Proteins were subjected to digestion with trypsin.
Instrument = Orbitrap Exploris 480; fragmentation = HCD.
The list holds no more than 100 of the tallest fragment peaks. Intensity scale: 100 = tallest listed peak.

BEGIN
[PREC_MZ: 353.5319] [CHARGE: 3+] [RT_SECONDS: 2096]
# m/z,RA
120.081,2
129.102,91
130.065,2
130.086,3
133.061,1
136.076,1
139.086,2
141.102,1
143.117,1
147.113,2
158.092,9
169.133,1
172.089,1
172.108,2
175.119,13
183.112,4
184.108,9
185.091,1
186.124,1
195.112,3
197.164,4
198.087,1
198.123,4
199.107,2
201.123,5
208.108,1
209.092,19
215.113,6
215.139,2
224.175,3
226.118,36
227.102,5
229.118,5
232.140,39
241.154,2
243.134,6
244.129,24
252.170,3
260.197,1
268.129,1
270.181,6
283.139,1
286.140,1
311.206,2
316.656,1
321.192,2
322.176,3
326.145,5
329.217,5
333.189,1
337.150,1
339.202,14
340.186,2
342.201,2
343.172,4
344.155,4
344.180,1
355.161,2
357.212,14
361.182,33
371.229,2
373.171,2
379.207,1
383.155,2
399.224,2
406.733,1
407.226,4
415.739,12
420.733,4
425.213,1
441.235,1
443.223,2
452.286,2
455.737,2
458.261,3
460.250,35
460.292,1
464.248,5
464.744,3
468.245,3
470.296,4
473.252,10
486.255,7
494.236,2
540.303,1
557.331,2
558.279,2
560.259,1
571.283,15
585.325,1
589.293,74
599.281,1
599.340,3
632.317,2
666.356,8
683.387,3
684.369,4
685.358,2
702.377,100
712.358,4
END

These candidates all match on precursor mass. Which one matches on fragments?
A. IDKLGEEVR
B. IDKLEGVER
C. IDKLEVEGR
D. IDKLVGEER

C fits best.

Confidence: 99%
Labelled peaks: 702.377: y6, 589.293: y5, 232.140: y2, 460.250: y4, 361.182: y3, 244.129: internal-DK, 571.283: y5-H2O, 339.202: b3-H2O, 357.212: b3, 175.119: y1, 415.739: y7²⁺, 473.252: y8²⁺, 158.092: y1-NH3, 486.255: internal-DKLE, 215.113: y2-NH3, 243.134: internal-LE, 464.248: y8-H2O²⁺, 229.118: b2, 201.123: a2, 329.217: a3, 343.172: y3-H2O, 407.226: y7-NH3²⁺, 684.369: y6-H2O, 470.296: b4, 344.155: y3-NH3, 464.744: y8-NH3²⁺, 599.340: b5, 215.139: internal-LE-CO, 340.186: b3-NH3, 452.286: b4-H2O, 443.223: y4-NH3, 342.201: internal-LEV, 371.229: internal-KLE, 172.089: y3-H2O²⁺, 268.129: internal-VEG-H2O, 406.733: y7-H2O²⁺, 286.140: internal-VEG